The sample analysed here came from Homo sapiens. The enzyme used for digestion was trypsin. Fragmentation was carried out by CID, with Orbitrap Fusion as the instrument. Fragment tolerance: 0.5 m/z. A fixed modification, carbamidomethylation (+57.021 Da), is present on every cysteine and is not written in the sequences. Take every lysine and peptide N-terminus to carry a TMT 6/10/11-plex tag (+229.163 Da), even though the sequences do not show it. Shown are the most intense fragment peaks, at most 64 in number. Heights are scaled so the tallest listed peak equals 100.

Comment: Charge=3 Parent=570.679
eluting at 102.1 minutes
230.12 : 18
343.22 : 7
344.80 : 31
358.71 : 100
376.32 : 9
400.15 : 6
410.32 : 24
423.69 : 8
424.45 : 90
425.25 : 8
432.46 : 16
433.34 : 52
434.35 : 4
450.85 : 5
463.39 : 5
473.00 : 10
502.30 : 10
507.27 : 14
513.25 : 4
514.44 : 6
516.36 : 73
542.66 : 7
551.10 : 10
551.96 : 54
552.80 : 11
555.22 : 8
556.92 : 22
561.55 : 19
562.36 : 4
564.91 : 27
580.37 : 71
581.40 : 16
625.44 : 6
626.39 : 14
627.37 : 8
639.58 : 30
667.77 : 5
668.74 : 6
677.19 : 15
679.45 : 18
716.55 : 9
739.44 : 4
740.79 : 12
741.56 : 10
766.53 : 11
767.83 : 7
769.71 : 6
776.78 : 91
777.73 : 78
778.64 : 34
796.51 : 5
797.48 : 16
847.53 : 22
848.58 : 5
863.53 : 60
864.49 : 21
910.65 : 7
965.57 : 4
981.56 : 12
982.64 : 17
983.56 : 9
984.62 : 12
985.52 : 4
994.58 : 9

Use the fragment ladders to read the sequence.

Precursor m/z = 570.679, charge = 3+, neutral mass = 1709.015 Da.

y series, C-terminal residue first, counted from water plus a proton (19.018):
y1 376.32: +357.30 = K(+229.16)
y2 433.34: +57.02 = G
y3 580.37: +147.03 = F
y4 679.45: +99.08 = V
y5 766.53: +87.08 = S
y6 863.53: +97.00 = P
y7 994.58: +131.05 = M
MH+ exceeds the last y ion by 715.44, corresponding to a gap, perhaps E + K(+229.16), after taking off the terminal +229.16

b series, reading in from the N-terminus, initial value a proton (1.007):
b2 716.55: +715.54 = a gap, perhaps E + K(+229.16), after taking off the terminal +229.16
b3 847.53: +130.98 = M

Result: <gap 715.54>MPSVFGK, incomplete where a mass is shown.

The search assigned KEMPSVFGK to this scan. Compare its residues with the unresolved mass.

(tmt)-K(tmt)E weighs 715.463, for the gap of 715.54.
The whole peptide comes to 1709.015 Da, against 1709.015 measured.

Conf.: 0.99
Assignments:
  358.71 b2 2+
  376.32 y1
  424.45 b3 2+
  432.46 y6 2+
  433.34 y2
  434.35 y2 iso1
  473.00 b4 2+
  507.27 b5-H2O 2+
  516.36 b5 2+
  556.92 b6-H2O 2+
  564.91 parent-H2O 3+
  580.37 y3
  581.40 y3 iso1
  639.58 b7 2+
  679.45 y4
  716.55 b2
  766.53 y5
  847.53 b3
  848.58 b3 iso1
  863.53 y6
  864.49 y6 iso1
  994.58 y7